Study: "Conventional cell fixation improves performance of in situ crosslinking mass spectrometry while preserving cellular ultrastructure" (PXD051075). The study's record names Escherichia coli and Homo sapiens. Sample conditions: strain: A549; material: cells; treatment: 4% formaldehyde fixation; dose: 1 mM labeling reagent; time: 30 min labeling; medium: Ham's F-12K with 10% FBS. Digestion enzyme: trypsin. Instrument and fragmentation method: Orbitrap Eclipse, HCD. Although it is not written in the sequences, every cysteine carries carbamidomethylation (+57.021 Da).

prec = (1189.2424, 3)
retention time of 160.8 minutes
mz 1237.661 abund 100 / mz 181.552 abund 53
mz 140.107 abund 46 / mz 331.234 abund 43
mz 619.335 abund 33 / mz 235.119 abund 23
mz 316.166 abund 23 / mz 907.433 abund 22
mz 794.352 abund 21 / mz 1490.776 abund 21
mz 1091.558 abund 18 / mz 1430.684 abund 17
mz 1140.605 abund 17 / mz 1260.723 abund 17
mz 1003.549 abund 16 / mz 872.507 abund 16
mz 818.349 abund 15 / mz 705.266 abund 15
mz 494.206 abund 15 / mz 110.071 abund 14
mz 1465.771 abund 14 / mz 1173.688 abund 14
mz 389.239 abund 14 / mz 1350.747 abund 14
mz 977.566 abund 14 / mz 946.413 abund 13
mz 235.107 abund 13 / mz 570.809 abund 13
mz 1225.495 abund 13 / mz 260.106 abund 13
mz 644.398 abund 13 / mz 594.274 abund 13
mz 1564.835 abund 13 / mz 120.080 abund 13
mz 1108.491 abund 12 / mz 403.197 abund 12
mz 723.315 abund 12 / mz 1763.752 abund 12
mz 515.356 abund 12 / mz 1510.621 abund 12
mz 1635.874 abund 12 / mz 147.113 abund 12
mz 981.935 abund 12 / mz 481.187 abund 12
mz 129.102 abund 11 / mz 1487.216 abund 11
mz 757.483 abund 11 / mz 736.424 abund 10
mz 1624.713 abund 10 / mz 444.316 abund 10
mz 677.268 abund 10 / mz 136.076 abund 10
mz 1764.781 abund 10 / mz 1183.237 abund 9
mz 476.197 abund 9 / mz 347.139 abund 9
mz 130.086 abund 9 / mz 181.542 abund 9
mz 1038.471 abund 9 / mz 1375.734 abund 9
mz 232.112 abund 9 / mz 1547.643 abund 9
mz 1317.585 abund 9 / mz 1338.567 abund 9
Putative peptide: FSVCVLGDQQHCDEAK(+56.03)AVDIPHMDIEALK(+56.03)K
Probability correct: 0.75
Alternatives: -
Measured neutral mass: 3564.705 Da
Assignments: 110.071 -> immonium H, 120.080 -> immonium F, 129.102 -> y1-H2O, 130.086 -> y1-NH3, 147.113 -> y1, 232.112 -> int. VC-CO, 235.107 -> b2, 235.119 -> int. PH, 260.106 -> int. VC, 316.166 -> b3-H2O, 331.234 -> y2, 347.139 -> int. SVC, 444.316 -> y3, 476.197 -> b4-H2O, 481.187 -> int. PHMD, 494.206 -> b4, 515.356 -> y4, 570.809 -> y9++, 594.274 -> int. PHMDI, 619.335 -> y10++, 644.398 -> y5, 723.315 -> int. PHMDIE, 757.483 -> y6, 872.507 -> y7, 1003.549 -> y8, 1108.491 -> b19++, 1140.605 -> y9, 1183.237 -> precursor-H2O+++, 1237.661 -> y10, 1350.747 -> y11, 1430.684 -> y24++, 1465.771 -> y12, 1487.216 -> y25++, 1564.835 -> y13, 1635.874 -> y14